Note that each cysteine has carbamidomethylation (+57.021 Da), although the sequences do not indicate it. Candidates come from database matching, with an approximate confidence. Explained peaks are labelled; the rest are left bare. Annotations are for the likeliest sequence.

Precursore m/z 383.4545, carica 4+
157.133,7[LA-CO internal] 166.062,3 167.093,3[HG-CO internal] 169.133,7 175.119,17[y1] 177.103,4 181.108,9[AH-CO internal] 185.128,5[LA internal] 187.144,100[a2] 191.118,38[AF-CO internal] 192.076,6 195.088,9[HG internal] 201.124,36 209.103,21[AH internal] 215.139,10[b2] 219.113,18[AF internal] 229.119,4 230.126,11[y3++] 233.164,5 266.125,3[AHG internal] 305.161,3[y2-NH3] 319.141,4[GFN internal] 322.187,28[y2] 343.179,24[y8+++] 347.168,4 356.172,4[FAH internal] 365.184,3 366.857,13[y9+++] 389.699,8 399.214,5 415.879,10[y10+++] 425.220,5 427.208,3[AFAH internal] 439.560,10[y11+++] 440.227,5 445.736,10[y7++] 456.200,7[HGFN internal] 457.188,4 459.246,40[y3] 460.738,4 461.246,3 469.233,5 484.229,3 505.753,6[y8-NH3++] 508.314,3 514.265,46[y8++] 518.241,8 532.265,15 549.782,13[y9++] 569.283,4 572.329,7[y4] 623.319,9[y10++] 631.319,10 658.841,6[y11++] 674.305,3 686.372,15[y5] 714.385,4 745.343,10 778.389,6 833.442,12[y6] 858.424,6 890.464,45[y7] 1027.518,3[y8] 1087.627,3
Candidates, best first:
1) TLAFAHGFNIHFR 0.99
Modifications: none | Elemental formula: C73H103N21O16 | Precursor mass error: -0.2 ppm | Cleavages seen: 11 of 12 | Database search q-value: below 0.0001 | Protein: Ketol-acid reductoisomerase (NADP(+)) (ilvC, O67289) | Location: 103-115 | Observed mass: 1529.789 Da

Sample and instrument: The specimen is from Aquifex aeolicus. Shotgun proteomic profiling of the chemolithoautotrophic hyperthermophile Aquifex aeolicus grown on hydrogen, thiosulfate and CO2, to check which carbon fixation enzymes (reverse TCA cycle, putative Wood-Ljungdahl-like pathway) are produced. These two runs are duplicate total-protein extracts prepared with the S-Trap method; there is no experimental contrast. Sample details: strain: VF5; material: cells; medium: SME mineral medium with thiosulfate under H2/CO2; time: late exponential phase; extract: total protein extract (5% SDS), S-Trap digestion. Digestion protease: trypsin. These are HCD spectra acquired on Q Exactive.